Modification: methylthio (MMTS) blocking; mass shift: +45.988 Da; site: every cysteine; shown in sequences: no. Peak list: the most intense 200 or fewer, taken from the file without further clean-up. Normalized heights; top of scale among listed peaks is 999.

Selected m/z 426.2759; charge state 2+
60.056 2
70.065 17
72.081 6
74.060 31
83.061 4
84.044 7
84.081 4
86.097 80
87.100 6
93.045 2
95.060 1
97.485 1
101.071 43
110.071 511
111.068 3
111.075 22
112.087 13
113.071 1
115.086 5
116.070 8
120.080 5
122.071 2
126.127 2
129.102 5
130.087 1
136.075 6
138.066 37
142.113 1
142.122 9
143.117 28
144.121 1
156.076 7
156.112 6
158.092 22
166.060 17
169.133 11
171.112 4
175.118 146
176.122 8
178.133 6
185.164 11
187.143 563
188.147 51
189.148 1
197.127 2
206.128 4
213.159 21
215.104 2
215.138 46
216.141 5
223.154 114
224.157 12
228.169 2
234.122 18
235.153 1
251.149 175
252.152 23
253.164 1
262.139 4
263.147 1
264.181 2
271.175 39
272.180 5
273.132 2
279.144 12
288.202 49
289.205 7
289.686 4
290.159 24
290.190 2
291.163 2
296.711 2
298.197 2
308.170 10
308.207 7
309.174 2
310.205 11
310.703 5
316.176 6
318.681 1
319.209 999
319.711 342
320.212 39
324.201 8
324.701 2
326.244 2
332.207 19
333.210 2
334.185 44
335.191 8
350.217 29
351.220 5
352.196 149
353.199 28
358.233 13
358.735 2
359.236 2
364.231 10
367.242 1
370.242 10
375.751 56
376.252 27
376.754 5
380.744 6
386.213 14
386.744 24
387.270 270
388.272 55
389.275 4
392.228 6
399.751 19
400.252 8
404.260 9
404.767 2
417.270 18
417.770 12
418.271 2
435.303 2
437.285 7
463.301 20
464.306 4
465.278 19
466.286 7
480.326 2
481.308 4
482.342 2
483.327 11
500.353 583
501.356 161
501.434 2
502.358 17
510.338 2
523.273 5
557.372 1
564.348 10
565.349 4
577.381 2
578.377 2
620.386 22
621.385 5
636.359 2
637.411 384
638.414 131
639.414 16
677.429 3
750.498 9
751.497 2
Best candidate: HILIISR - 60%; HILISIR - 20%; anything else - 20%
These differ by one swap of neighbours.
Marked peaks (first sequence): 175.118 [y1+] | 251.149 [b2+] | 364.231 [b3+] | 677.429 [b6+] | 158.092 [y1-NH3+] | 223.154 [a2+] | 417.270 [precursor-H2O++] | 86.097 [imm(L/I)] | 110.071 [imm(H)] | 112.087 [imm(R-NH3)] | 87.100 [imm(L/I) 13C] | 111.075 [imm(H) 13C] | 176.122 [y1+ 13C] | 224.157 [a2+ 13C] | 252.152 [b2+ 13C] | 417.770 [precursor-H2O++ 13C] | 418.271 [precursor-H2O++ 13C2]

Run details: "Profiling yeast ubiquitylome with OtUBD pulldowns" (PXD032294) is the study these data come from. Species: Saccharomyces cerevisiae. The peptides come from proteins digested with trypsin. Tandem mass spectra were obtained on Q Exactive.